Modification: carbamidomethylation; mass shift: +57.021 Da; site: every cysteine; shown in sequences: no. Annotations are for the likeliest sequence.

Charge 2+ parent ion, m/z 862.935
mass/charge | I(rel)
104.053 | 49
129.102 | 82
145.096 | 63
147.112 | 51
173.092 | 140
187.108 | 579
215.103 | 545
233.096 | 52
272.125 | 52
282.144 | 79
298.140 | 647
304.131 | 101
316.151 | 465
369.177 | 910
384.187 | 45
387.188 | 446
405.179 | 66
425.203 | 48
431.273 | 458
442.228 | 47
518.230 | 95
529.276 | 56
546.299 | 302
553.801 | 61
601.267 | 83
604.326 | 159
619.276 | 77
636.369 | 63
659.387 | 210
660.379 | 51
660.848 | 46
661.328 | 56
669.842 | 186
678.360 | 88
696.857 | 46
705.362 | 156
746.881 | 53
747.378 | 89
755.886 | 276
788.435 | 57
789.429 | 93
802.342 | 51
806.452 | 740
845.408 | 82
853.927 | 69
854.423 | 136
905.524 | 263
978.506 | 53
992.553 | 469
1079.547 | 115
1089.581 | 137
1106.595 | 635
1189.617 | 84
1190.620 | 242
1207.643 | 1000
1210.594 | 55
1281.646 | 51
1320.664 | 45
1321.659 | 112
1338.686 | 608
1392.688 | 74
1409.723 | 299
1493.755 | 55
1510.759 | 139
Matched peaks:
y1+ 147.11
y3+ 431.27
y4+ 546.30
y5+ 659.39
y6+ 806.45
y7+ 905.52
y8+ 992.55
y9+ 1106.60
y9++ 553.80
y10+ 1207.64
y10++ 604.33
y11+ 1338.69
y11++ 669.84
y12+ 1409.72
y12++ 705.36
y13+ 1510.76
y13++ 755.89
b2+ 215.10
b3+ 316.15
b4+ 387.19
b5+ 518.23
b6+ 619.28
y1-H2O+ 129.10
y4-NH3+ 529.28
y6-H2O+ 788.44
y6-NH3+ 789.43
y10-NH3+ 1190.62
y11-H2O+ 1320.66
y11-NH3+ 1321.66
y11-NH3++ 661.33
y12-NH3+ 1392.69
y12-NH3++ 696.86
y13-NH3+ 1493.76
y13-H2O++ 746.88
y13-NH3++ 747.38
b3-H2O+ 298.14
b4-H2O+ 369.18
b6-H2O+ 601.27
b8-H2O+ 802.34
a2+ 187.11
precursor-H2O++ 853.93
precursor-NH3++ 854.42
internal-TA-CO 145.10
internal-TA 173.09
internal-MT 233.10
internal-TAM 304.13
internal-TAMT 405.18
immonium M 104.05
Match: DVTAMTNSVFIDRQK
How sure: 99%
Molecular formula: C73H121N21O25S
Monoisotopic mass: 1723.8563 Da
Matched intensity: 91%
Bonds covered: 12 of 14
Residues the ladder does not order: D1-V2, R13-Q14

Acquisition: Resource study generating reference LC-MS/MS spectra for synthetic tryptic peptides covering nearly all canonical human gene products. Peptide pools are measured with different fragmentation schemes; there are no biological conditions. Sample details: run type: standard. How were the ions fragmented? By HCD. Material: synthetic peptides.